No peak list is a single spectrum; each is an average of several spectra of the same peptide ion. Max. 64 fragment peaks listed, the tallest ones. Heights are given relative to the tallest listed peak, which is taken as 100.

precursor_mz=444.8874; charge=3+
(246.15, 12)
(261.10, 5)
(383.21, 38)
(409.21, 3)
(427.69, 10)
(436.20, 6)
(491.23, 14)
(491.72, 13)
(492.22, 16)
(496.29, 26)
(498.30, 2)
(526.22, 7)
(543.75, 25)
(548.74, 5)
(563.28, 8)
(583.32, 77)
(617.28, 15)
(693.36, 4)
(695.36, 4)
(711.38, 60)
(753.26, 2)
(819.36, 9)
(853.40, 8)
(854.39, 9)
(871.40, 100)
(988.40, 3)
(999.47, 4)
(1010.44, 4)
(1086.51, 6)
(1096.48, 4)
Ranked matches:
1. VFSQC(cam)QSIHAR: confident
Mods: carbamidomethylation on C5
Molecular formula: C56H89N19O17S
Calculated mass: 1331.6405 Da
Intensity explained: 89%
Cleavages seen: 9 of 10
Residues whose order the peaks leave open: A10-R11
Fragment assignments:
(246.15, 12) [y2]
(261.10, 5) [n/a]
(383.21, 38) [y3]
(409.21, 3) [int SIHA]
(427.69, 10) [y7-NH3 2+]
(436.20, 6) [y7 2+]
(491.23, 14) [y8-H2O 2+]
(491.72, 13) [y8-NH3 2+]
(492.22, 16) [y8-NH3 2+ isotope]
(496.29, 26) [y4]
(498.30, 2) [n/a]
(526.22, 7) [n/a]
(543.75, 25) [y9 2+]
(548.74, 5) [n/a]
(563.28, 8) [n/a]
(583.32, 77) [y5]
(617.28, 15) [y10 2+]
(693.36, 4) [y6-H2O]
(695.36, 4) [n/a]
(711.38, 60) [y6]
(753.26, 2) [n/a]
(819.36, 9) [n/a]
(853.40, 8) [y7-H2O]
(854.39, 9) [y7-NH3]
(871.40, 100) [y7]
(988.40, 3) [n/a]
(999.47, 4) [y8]
(1010.44, 4) [n/a]
(1086.51, 6) [y9]
(1096.48, 4) [n/a]

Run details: The sample was obtained from Zea mays. Which fragmentation method? CID.